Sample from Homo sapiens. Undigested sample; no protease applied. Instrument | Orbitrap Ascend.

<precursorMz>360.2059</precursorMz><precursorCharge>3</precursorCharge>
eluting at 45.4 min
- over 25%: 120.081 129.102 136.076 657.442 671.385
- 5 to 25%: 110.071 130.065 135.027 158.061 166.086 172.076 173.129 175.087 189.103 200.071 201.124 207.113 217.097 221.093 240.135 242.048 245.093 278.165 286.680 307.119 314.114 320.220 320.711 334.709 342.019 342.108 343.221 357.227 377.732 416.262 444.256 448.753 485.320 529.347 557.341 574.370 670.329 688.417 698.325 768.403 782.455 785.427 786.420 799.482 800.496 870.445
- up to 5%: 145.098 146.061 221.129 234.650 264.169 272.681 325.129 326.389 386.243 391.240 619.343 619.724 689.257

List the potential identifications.
KSLRSLNNF (confidence 99%)

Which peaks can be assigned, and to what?
120.081,imm(F)
166.086,y1
234.650,b4-NH3++
278.165,b5-NH3++
286.680,b5++
334.709,b6-NH3++
343.221,b6++
357.227,int(SLR)
391.240,b7-H2O++
444.256,int(SLRS)
448.753,b8-NH3++
485.320,b4
782.455,b7-NH3
799.482,b7

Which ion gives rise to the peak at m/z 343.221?
m/z 343.221 is labelled b6++, which refers to the first 6 residues (KSLRSL), charge 2+.